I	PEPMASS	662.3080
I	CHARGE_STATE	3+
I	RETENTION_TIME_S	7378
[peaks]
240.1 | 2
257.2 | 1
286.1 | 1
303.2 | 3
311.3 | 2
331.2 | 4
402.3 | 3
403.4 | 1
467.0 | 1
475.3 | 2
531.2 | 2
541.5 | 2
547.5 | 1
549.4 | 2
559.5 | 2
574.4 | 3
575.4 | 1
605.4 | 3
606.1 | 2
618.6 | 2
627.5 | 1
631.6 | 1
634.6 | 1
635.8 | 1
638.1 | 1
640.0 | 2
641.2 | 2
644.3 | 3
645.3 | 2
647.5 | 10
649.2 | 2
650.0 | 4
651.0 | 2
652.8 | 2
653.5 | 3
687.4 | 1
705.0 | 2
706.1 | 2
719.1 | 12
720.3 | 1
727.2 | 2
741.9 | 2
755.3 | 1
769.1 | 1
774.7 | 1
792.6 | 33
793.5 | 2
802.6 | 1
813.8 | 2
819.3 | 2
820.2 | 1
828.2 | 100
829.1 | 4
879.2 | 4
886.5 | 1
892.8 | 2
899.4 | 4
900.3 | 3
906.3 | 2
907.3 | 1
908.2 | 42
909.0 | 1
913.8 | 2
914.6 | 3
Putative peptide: [Carbamidomethyl]-LC[Carbamidomethyl]AFDFIEEEDRLDR (favoured)
Peak identities: 303.2 (a2) | 331.2 (b2) | 647.5 (b10-H2O++) | 719.1 (y11++) | 792.6 (y12++) | 828.2 (y13++) | 908.2 (y14++)

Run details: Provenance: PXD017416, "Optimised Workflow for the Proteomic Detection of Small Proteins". The sample was prepared from Bacillus subtilis subsp. subtilis str. 168. Sample conditions: strain: 168 trp+; material: cells; extract: trypsin digest; method: LTQ Orbitrap Elite, CID. The digesting enzyme was trypsin. Ions fragmented via CID. Fragment masses are of low resolution, good to about 0.5 m/z.